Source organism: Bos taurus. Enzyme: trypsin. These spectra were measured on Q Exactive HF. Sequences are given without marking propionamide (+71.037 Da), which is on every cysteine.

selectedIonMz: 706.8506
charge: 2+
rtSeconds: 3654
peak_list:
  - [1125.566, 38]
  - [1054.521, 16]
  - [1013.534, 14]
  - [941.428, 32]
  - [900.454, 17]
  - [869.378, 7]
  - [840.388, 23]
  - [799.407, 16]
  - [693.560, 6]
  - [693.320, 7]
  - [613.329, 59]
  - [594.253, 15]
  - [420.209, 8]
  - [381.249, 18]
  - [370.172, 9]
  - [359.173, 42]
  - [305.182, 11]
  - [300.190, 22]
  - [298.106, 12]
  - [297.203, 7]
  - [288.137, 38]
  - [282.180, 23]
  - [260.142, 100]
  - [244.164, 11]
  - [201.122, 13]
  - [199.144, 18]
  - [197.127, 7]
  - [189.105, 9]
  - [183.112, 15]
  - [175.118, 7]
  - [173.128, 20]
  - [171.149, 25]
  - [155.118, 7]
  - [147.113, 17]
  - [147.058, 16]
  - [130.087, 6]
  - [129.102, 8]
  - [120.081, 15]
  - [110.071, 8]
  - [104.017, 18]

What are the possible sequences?
CIALTFVCDGTK
Est. probability: 99%

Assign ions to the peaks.
imm F 120.081
y1-H2O 129.102
y1-NH3 130.087
a1 147.058
y1 147.113
a2 260.142
b2 288.137
y3 305.182
b3 359.173
y4 420.209
y5 594.253
y6 693.320
y7 840.388
y8 941.428
y9 1054.521
y10 1125.566
Apparently also in the isolation window: VVTVLTWPGTNPK (2+), giving b2 199.144, y2 244.164, b3 300.190, y6 613.329, y7 799.407, y8 900.454, y9 1013.534